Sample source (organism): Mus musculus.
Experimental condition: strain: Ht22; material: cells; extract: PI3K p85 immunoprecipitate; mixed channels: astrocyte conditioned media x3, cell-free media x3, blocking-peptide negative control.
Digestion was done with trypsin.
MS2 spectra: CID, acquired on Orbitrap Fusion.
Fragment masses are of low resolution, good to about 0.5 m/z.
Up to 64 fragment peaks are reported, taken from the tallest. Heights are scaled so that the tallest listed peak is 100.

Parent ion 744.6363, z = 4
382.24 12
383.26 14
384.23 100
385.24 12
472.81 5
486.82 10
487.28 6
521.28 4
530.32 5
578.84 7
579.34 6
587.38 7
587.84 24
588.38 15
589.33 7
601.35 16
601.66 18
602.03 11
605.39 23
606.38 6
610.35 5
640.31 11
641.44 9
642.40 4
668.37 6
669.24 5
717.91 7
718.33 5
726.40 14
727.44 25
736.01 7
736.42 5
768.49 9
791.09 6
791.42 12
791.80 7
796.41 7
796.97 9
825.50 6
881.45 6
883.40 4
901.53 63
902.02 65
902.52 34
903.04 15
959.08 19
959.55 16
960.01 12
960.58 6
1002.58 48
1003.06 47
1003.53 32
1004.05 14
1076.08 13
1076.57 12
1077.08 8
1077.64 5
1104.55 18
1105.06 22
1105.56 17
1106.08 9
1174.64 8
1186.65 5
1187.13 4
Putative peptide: DGK[+304.2054]YGFSDPLTFNSVVELINHYR
ID confidence: fairly high
Modified residues: an iTRAQ 8-plex tag on K3
Calculated monoisotopic mass: 2974.5132 Da
Precursor mass error: +1.0 ppm
Intensity explained: 31%
Cleavages seen: 8 of 22
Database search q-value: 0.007
Source protein: Phosphatidylinositol 3-kinase regulatory subunit alpha (Pik3r1, P26450)
Protein positions: 387-409
Organism: Mus musculus
Order taken from the database: D1-K3, P9-L10, T11-V16, E17-R23
Matched peaks:
472.81  y7++
486.82  b6++
530.32  b7++
587.38  b3-H2O+
587.84  b8++
601.66  y15+++
605.39  b3+
606.38  b3+ isotope
768.49  b4+
791.42  y20+++
796.41  y13++
825.50  b5+
901.53  y15++
959.08  y16++
1002.58  y17++
1076.08  y18++
1104.55  y19++
1174.64  b8+